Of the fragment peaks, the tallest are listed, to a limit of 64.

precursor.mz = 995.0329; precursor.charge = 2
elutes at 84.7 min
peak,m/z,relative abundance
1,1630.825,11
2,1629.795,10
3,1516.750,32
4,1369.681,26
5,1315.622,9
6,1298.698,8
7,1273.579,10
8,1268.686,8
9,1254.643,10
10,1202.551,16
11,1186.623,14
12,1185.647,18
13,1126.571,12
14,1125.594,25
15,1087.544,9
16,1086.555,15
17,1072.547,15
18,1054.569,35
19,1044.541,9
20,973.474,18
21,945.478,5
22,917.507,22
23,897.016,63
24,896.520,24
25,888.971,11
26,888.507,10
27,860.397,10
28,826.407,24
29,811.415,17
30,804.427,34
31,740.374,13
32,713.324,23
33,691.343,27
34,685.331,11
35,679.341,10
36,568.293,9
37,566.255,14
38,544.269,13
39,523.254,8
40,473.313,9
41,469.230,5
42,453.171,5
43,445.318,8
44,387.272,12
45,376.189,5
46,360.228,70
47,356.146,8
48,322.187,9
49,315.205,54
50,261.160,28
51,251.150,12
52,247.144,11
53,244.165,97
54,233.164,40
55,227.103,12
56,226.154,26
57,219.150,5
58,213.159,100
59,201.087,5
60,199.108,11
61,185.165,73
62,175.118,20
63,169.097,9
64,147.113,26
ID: LVFLFDEAHLLFNDAPK
Confidence: almost certain, 99%
PTMs: none; Formula: C96H141N21O25; Mass error: +5.3 ppm; Bond coverage: 14 of 16; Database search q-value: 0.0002; Order taken from the database: L1-V2, N13-D14
Interpreted peaks:
147.113 y1
169.097 int(AP)
185.165 a2
201.087 int(EA)
213.159 b2
219.150 int(VF-CO)
226.154 y2-H2O
233.164 int(FL-CO)
244.165 y2
247.144 int(VF)
251.150 int(HL)
261.160 int(FL)
315.205 y3
322.187 int(AHL)
360.228 b3
376.189 int(LFD)
445.318 a4
453.171 int(DEAH)
473.313 b4
523.254 int(FLFD)
544.269 y5
685.331 y12^2+
691.343 y6
804.427 y7
917.507 y8
1054.569 y9
1072.547 b9
1125.594 y10
1185.647 b10
1254.643 y11
1298.698 b11
1369.681 y12
1516.750 y13
1629.795 y14

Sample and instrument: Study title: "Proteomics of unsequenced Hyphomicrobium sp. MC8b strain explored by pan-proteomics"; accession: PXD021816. Organism: Hyphomicrobium sp. MC8b. Peptides were generated by digestion with trypsin. Instrument: Q Exactive HF.